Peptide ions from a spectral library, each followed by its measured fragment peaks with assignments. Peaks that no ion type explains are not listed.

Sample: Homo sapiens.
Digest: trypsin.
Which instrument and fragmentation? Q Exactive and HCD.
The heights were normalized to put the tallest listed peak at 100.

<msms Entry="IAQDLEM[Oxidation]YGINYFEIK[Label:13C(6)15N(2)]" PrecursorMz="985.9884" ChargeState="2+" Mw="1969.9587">
<mzs>101.071 120.081 136.076 137.117 155.127 157.133 185.129 268.212 315.131 379.245 390.167 397.252 428.212 544.322 707.384 821.427 991.525 1154.575 1430.661</mzs>
<intensities>88 56 100 43 84 57 64 55 47 41 58 37 36 41 36 67 78 80 36</intensities>
<annotation>"Q immonium" "F immonium" "Y immonium" "y1-H2O" "y1" "a2" "b2" "y2" "AQD internal" "y3-H2O" "LEM[Oxidation] internal" "y3" "b4" "y4" "y5" "y6" "y8" "y9" "y11"</annotation>
</msms>
Match confidence: 0.99

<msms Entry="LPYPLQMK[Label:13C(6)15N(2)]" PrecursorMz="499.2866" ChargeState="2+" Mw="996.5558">
<mzs>101.071 104.053 136.076 137.117 155.127 183.149 211.144 233.129 261.124 286.168 312.684 339.203 394.216 397.203 414.225 442.745 470.242 527.311 624.364 787.427 884.474</mzs>
<intensities>6 6 23 8 7 19 23 62 29 4 14 21 3 7 8 22 5 8 100 27 17</intensities>
<annotation>"Q immonium" "M immonium" "Y immonium" "y1-H2O" "y1" "a2" "b2" "PY-CO internal" "PY internal" "y2" "y5 2+" "PLQ internal" "y6 2+" "y3-NH3" "y3" "y7 2+" "PLQM internal" "y4" "y5" "y6" "y7"</annotation>
</msms>
Match confidence: 0.99

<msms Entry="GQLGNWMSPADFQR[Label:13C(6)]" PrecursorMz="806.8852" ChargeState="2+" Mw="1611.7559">
<mzs>101.071 120.081 158.093 159.092 169.061 171.113 181.140 186.088 273.135 285.156 299.172 301.129 309.198 339.166 358.149 391.162 453.210 456.267 471.233 571.290 639.285 722.353 739.383 770.325 809.386 826.416 939.439 957.457 1143.536 1257.581 1314.602 1427.678</mzs>
<intensities>8 18 4 14 19 6 14 75 6 12 10 4 6 4 5 5 23 37 5 8 13 10 77 8 4 100 5 87 48 18 39 13</intensities>
<annotation>"Q immonium" "F immonium" "a2" "W immonium" "b2-NH3" "LG internal" "y1" "b2" "NW-CO internal" "LGN internal" "b3" "NW internal" "y2" "b4-NH3" "GNW internal" "DFQ internal" "b5-NH3" "y3" "LGNW internal" "y4" "b6-NH3" "y6-NH3" "y6" "b7-NH3" "y7-NH3" "y7" "y8-H2O" "y8" "y9" "y10" "y11" "y12"</annotation>
</msms>
Match confidence: 0.99

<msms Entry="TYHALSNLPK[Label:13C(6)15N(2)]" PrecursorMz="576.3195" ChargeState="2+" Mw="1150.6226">
<mzs>110.072 136.076 137.117 155.127 209.104 234.170 237.123 252.180 402.178 435.264 444.263 473.210 566.336 679.414 750.460 769.363 887.511 900.464</mzs>
<intensities>94 64 43 25 22 30 51 100 30 13 90 19 13 26 49 15 26 22</intensities>
<annotation>"H immonium" "Y immonium" "y1-H2O" "y1" "HA internal" "y2-H2O" "a2" "y2" "b3" "y8-H2O 2+" "y8 2+" "b4" "y5" "y6" "y7" "b7-H2O" "y8" "b8"</annotation>
</msms>
Match confidence: 0.99